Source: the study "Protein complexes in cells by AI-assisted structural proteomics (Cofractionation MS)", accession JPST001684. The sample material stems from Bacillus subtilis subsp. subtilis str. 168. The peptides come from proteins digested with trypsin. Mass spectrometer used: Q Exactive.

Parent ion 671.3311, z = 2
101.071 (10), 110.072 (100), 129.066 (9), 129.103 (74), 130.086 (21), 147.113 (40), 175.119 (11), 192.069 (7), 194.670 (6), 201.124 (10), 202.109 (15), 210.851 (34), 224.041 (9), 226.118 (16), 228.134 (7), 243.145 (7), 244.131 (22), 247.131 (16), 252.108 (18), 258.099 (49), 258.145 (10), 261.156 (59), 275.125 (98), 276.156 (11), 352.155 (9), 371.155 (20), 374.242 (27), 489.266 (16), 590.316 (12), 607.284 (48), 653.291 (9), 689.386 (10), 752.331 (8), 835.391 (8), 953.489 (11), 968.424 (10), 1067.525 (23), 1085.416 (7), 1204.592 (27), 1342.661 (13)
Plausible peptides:
1) HHNTYVTN(deam)LNK, very strong
Molecular formula: C58H88N18O19
Precursor mass error: +0.2 ppm
Matched intensity: 70%
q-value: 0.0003
Measured neutral mass: 1340.648 Da
Order not fixed by the main ion series: T4-Y5
Assignments: 110.072: H immonium; 129.103: y1-H2O; 130.086: y1-NH3; 147.113: y1; 201.124: int. VT; 228.134: int. LN; 243.145: y2-H2O; 244.131: y2-NH3; 247.131: a2; 252.108: int. HN; 261.156: y2; 275.125: b2; 371.155: b3-H2O; 374.242: y3; 489.266: y4; 590.316: y5; 653.291: b5; 689.386: y6; 835.391: b7-H2O; 953.489: y8; 968.424: b8; 1067.525: y9; 1204.592: y10